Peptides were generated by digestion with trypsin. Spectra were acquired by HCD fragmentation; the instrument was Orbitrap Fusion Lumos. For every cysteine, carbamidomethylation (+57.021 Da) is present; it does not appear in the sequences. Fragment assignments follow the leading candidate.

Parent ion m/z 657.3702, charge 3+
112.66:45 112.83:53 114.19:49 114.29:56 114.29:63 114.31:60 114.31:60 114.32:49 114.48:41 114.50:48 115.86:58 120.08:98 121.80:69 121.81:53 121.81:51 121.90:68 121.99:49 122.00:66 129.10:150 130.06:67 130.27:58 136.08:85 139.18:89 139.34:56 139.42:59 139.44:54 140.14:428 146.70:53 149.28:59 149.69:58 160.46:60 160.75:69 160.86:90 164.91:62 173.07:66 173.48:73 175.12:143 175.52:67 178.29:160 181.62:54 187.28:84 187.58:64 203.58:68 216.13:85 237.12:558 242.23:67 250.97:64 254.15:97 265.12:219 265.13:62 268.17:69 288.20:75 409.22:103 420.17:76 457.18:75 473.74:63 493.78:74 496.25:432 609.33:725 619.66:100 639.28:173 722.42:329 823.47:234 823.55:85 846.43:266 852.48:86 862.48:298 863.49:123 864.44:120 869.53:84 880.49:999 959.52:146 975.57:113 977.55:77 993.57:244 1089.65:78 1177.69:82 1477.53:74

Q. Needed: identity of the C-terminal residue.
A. R (arginine).

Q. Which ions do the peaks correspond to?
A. 175.12: y1 +R, 409.22: y3 +AY, 496.25: y4 +S, 609.33: y5 +I, 722.42: y6 +I, 823.47: y7 +T, 880.49: y8 +G, 993.57: y9 +L, 1177.69: y11 +AL, 265.12: b2 +TY, 864.44: b9, 862.48: y8-H2O, 975.57: y9-H2O, 846.43: b9-H2O, 959.52: b10-H2O, 237.12: a2, 136.08: Y immonium

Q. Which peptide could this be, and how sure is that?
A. TYTGLSGLALLGTIISAYR
P(correct): 99%
Close rivals: none